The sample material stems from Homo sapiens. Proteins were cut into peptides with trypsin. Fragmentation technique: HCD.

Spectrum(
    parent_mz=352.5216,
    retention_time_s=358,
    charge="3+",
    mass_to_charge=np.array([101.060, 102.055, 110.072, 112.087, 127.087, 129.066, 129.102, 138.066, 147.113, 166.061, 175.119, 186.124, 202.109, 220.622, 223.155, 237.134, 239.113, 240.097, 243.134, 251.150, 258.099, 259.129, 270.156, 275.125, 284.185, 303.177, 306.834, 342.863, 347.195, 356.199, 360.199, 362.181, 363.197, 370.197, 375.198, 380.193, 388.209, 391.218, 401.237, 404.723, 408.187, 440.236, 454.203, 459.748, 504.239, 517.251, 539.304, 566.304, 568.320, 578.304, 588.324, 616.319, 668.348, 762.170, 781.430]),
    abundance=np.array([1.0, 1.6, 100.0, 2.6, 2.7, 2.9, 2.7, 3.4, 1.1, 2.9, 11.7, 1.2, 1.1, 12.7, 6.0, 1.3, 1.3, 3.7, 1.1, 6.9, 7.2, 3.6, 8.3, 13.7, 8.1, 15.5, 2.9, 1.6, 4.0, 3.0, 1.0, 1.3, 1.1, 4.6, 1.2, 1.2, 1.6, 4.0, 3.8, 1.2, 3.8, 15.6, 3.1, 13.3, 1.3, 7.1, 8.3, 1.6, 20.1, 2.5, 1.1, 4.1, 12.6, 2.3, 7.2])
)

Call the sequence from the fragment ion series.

At charge 3+, a precursor m/z of 352.5216 gives a neutral mass of 1054.543 Da.

y series, C-terminal residue first, counted from water plus a proton (19.018):
y1 175.119: +156.101 = R
y2 303.177: +128.058 = Q
y3 440.236: +137.059 = H
y4 539.304: +99.068 = V
y5 668.348: +129.044 = E
y6 781.430: +113.082 = L/I
Whole peptide (MH+) minus the last y ion: 274.12 = perhaps H + H

With a proton (1.007) as the starting point, the b ladder from the N-terminus reads:
b2 275.125: +274.118 = perhaps H + H
b3 388.209: +113.084 = L/I
b4 517.251: +129.042 = E
b5 616.319: +99.068 = V
Last b -> MH+ - H2O (whole peptide): 421.22 = a stretch that the mass alone does not identify

What the steps support is [274.118]LEVHQR; they leave the rest open. L = Leu or Ile.

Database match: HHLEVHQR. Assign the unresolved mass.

274.118 = HH (calculated 274.118)
Peptide mass: 1054.542 Da (calculated).

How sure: 99%
Fragment ions:
immonium H: 110.072
y3: 440.236
y2: 303.177
b2: 275.125
y7(2+): 459.748
y3(2+): 220.622
y5: 668.348
y1: 175.119
y4(2+): 270.156
y4: 539.304
y6: 781.430
b4: 517.251
internal HL: 251.150
internal HL-28: 223.155
b3-18: 370.197
b5: 616.319
y6(2+): 391.218
b4(2+): 259.129
b2(2+): 138.066
y7(3+): 306.834
immonium R-17: 112.087
immonium E: 102.055
b3: 388.209
internal HLE-18: 362.181
internal VH: 237.134
internal HLE: 380.193
internal LE: 243.134
a5: 588.324